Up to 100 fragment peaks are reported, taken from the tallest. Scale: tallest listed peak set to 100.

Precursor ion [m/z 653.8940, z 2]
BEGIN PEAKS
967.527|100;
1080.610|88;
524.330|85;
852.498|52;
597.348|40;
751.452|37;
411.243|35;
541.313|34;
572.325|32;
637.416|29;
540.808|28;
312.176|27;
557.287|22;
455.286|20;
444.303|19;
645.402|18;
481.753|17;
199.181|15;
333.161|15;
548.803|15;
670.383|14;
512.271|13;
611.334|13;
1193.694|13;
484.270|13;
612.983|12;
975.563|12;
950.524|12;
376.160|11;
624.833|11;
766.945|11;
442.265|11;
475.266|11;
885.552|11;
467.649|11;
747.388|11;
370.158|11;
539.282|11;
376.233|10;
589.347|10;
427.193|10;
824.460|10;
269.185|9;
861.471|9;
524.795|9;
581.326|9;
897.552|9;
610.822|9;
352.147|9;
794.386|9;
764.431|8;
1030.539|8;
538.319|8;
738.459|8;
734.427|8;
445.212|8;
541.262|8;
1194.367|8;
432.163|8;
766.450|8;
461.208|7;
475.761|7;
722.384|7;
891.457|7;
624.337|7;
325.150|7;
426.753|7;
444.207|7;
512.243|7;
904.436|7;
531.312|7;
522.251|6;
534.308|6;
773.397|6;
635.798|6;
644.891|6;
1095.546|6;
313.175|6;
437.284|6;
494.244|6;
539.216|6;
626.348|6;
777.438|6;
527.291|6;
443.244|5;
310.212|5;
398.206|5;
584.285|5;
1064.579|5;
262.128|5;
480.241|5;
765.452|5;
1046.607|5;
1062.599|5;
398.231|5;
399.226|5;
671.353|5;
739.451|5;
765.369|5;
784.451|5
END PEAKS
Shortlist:
1) ILLDTNIIVHR (confidence 99%)
Modified residues: none
Formula: C59H103N17O16
Calculated mass: 1305.7769 Da
Mass error: -2.6 ppm
Backbone bonds with an ion: 9 of 10
Measured neutral mass: 1305.773 Da
Peak annotations: y8 (967.527), y9 (1080.610), y4 (524.330), y7 (852.498), y10²⁺ (597.348), y6 (751.452), y3 (411.243), y9²⁺ M+1 (541.313), y5 (637.416), y9²⁺ (540.808), y2 (312.176), b4 (455.286), a2 (199.181), b6 (670.383), y10 (1193.694), y8²⁺ (484.270), int TNII (442.265), y8-H2O²⁺ (475.266), y6²⁺ (376.233), b5-H2O (538.319), y6-NH3 (734.427), y8-NH3²⁺ (475.761), y7²⁺ (426.753), int LDTN (444.207), p-H2O²⁺ (644.891), b7-H2O (765.452), y9-H2O (1062.599)

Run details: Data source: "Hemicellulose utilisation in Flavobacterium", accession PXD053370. The sample material stems from Flavobacterium sp. F52. The sample: strain: DSM2064 (UW101); material: whole cells; medium: minimal A medium with xyloglucan. The protease here was trypsin. Measured on Orbitrap Fusion.